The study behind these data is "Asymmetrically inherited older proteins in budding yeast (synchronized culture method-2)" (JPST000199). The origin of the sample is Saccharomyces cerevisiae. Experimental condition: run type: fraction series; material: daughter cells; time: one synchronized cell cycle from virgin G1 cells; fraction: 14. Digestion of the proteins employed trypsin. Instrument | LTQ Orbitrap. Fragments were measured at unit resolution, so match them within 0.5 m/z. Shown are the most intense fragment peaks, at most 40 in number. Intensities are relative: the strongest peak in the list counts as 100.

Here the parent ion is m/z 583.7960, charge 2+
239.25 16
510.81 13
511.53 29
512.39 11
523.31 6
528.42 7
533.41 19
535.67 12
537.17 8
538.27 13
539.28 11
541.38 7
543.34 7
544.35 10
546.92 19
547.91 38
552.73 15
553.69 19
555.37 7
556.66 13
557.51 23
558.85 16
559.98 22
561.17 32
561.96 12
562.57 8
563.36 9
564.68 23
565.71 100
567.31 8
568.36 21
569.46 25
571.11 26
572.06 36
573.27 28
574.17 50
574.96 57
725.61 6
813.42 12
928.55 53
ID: THDTALFFSK
Est. probability: 98%
Alternatives: none in contention
Formula: C54H79N13O16; Precursor error: +0.6 ppm; Backbone bonds with an ion: 5 of 9; Measured neutral mass: 1165.577 Da
Annotated peaks: 239.25 b2 | 510.81 b9²⁺ | 528.42 y4 | 533.41 y9²⁺ | 574.96 prec-H2O²⁺ | 813.42 y7 | 928.55 y8